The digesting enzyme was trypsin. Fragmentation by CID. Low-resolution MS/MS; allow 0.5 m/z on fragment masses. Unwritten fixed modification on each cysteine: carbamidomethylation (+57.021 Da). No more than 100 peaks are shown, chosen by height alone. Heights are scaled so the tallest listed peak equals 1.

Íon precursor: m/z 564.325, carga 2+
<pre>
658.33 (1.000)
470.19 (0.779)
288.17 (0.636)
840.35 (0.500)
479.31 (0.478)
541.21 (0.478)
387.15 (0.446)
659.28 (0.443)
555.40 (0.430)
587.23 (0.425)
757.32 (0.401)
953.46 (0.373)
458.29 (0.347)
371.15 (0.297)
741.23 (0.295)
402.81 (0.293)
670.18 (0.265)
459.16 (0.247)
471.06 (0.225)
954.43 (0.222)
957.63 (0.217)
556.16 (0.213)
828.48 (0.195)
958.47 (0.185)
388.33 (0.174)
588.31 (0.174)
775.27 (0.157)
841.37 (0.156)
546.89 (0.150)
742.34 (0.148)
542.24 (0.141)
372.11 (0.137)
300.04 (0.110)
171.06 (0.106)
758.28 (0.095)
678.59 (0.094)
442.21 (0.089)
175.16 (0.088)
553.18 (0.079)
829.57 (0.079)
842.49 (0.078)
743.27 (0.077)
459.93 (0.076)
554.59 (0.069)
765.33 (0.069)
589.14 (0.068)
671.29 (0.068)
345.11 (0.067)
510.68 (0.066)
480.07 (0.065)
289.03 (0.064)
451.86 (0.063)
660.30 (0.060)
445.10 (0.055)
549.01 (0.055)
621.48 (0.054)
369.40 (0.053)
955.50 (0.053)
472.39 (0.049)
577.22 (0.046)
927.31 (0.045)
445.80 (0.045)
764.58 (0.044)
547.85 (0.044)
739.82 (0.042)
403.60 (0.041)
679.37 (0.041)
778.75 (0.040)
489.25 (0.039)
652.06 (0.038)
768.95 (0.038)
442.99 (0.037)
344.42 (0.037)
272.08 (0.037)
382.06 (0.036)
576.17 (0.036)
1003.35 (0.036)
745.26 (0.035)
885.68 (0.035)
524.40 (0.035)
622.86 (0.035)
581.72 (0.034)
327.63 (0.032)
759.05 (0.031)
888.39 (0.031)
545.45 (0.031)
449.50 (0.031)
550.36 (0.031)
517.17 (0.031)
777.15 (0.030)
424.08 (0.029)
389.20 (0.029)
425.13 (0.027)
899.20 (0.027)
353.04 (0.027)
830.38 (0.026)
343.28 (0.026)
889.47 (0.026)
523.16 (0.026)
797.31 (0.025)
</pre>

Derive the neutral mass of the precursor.
M = (m/z − 1.00728) × 2 = 1126.635 Da.

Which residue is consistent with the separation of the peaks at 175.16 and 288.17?
Measured gap 113.01 versus residue mass 113.08: a match to leucine or isoleucine (L/I).

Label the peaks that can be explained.
175.16 y1; 288.17 y2; 387.15 y3; 458.29 y4; 587.23 y5; 658.33 y6; 757.32 y7; 828.48 y8; 479.31 y9++; 171.06 b2; 300.04 b3; 371.15 b4; 470.19 b5; 541.21 b6; 670.18 b7; 741.23 b8; 840.35 b9; 953.46 b10; 353.04 b4-H2O; 523.16 b6-H2O; 272.08 a3; 442.21 a5; 555.40 precursor-H2O++; 471.06 b5 isotope; 542.24 b6 isotope; 588.31 y5 isotope; 659.28 y6 isotope; 671.29 b7 isotope; 742.34 b8 isotope; 758.28 y7 isotope; 829.57 y8 isotope; 841.37 b9 isotope; 954.43 b10 isotope

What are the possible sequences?
AVEAVAEAVLR
P(correct): 0.99

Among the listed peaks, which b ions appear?
b2, b3, b4, b5, b6, b7, b8, b9 and b10.

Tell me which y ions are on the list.
y1, y2, y3, y4, y5, y6, y7, y8 and y9.

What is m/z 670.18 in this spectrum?
m/z 670.18 is b7: the first 7 residues (AVEAVAE), charge 1+.

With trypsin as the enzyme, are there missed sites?
No site was missed.